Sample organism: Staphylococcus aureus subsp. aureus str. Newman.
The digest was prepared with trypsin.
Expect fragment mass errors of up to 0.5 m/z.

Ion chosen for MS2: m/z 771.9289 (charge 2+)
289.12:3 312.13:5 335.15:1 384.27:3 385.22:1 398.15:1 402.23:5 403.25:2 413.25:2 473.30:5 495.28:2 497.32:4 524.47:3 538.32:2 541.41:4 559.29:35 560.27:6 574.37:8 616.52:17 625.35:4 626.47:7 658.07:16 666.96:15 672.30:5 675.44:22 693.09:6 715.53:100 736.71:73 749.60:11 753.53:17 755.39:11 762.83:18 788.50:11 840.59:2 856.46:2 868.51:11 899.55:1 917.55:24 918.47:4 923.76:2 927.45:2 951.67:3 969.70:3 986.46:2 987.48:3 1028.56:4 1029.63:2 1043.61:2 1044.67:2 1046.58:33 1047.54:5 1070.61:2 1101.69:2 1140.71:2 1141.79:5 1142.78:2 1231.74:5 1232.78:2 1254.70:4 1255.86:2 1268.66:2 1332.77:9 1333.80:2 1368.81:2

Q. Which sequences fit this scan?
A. IPTK[Carbamidomethyl]EEITTAINR, probability 90%

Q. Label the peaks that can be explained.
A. 289.12 -> y2 +NR, 402.23 -> y3 +I, 473.30 -> y4 +A, 574.37 -> y5 +T, 675.44 -> y6 +T, 788.50 -> y7 +I, 917.55 -> y8 +E, 1046.58 -> y9 +E, 1231.74 -> y10 +K[Carbamidomethyl], 616.52 -> y10(2+), 1332.77 -> y11 +T, 666.96 -> y11(2+), 715.53 -> y12(2+) +P, 312.13 -> b3 +IPT, 497.32 -> b4 +K[Carbamidomethyl], 626.47 -> b5 +E, 755.39 -> b6 +E, 868.51 -> b7 +I, 969.70 -> b8 +T, 1070.61 -> b9 +T, 1141.79 -> b10 +A, 1254.70 -> b11 +I, 1368.81 -> b12 +N, 384.27 -> y3-18, 899.55 -> y8-18, 1028.56 -> y9-18, 658.07 -> y11-18(2+), 951.67 -> b8-18, 762.83 -> p-18(2+), 918.47 -> y8 13C, 1047.54 -> y9 13C, 1142.78 -> b10 13C, 1232.78 -> y10 13C, 1255.86 -> b11 13C, 1333.80 -> y11 13C

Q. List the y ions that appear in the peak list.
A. y2, y3, y4, y5, y6, y7, y8, y9, y10, y11 and y12.

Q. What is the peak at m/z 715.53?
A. Peak at m/z 715.53, assigned y12(2+): the last 12 residues (PTKEEITTAINR), charge 2+.